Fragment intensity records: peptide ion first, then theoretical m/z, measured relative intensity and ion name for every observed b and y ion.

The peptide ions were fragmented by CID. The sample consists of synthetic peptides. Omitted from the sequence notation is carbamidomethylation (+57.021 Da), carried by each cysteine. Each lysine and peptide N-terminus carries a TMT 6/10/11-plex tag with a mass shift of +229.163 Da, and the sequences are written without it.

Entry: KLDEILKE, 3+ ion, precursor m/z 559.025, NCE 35
294.218 4 b1²⁺
350.760 3 b2²⁺
408.273 100 b3²⁺
472.794 32 b4²⁺
505.318 12 y2
529.337 18 b5²⁺
544.824 3 y7²⁺
585.879 14 b6²⁺
587.428 3 b1
618.402 13 y3
731.486 10 y4
815.539 3 b3
860.529 27 y5
944.582 1 b4
975.556 3 y6
1057.666 1 b5
1088.640 1 y7
1170.750 2 b6

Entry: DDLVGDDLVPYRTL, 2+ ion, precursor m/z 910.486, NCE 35
345.197 11 b1
389.251 2 y3
460.224 37 b2
546.290 1 y9²⁺
552.314 2 y4
573.308 16 b3
574.801 7 y10²⁺
624.335 3 y11²⁺
649.367 46 y5
672.377 24 b4
729.398 8 b5
738.391 4 y13²⁺
748.435 10 y6
794.414 30 b12²⁺
844.425 72 b6
844.938 37 b13²⁺
861.519 100 y7
959.452 74 b7
976.546 44 y8
1072.536 20 b8
1091.573 4 y9
1148.595 16 y10
1171.604 42 b9
1247.663 9 y11
1360.747 19 y12
1431.720 2 b11
1475.774 9 y13

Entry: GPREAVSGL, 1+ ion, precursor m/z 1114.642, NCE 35
384.244 3 b2
540.346 63 b3
575.304 1 y6
669.388 70 b4
731.405 6 y7
740.425 33 b5
828.457 76 y8
839.494 37 b6
926.526 36 b7
983.547 100 b8

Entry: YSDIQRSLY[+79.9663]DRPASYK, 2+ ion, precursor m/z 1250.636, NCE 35
376.276 4 y1
393.234 1 b1
480.266 2 b2
539.339 4 y2
595.292 26 b3
596.830 2 b8²⁺
626.371 7 y3
697.408 7 y4
708.377 3 b4
718.345 1 b9²⁺
794.461 18 y5
836.435 4 b5
853.909 2 b11²⁺
896.951 5 y12²⁺
902.435 1 b12²⁺
937.954 1 b13²⁺
950.562 100 y6
953.493 17 y13²⁺
981.470 2 b14²⁺
992.536 11 b6
1011.006 6 y14²⁺
1054.522 8 y15²⁺
1063.001 4 b15²⁺
1065.589 10 y7
1079.568 7 b7
1192.652 5 b8
1308.619 1 y8
1435.682 5 b9
1508.735 4 y10
1550.709 29 b10
1706.810 2 b11
1792.894 1 y12
1905.979 6 y13

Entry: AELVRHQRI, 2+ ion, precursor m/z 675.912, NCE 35
301.207 1 b1
404.749 1 y6²⁺
416.262 1 y3
430.250 8 b2
461.291 4 y7²⁺
468.285 1 b6²⁺
532.314 5 b7²⁺
543.334 4 b3
553.320 10 y4
610.365 100 b8²⁺
642.402 3 b4
798.503 8 b5
808.490 1 y6
921.574 5 y7
935.562 2 b6
1063.621 3 b7

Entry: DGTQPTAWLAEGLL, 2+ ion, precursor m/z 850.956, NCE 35
431.250 13 y4
502.287 20 y5
503.266 13 b3
615.371 33 y6
631.325 100 b4
801.451 40 y7
829.425 13 b6
900.462 87 b7
1070.588 40 y10
1086.542 93 b8
1199.626 73 b9
1270.663 27 b10
1399.706 13 b11
1456.727 7 b12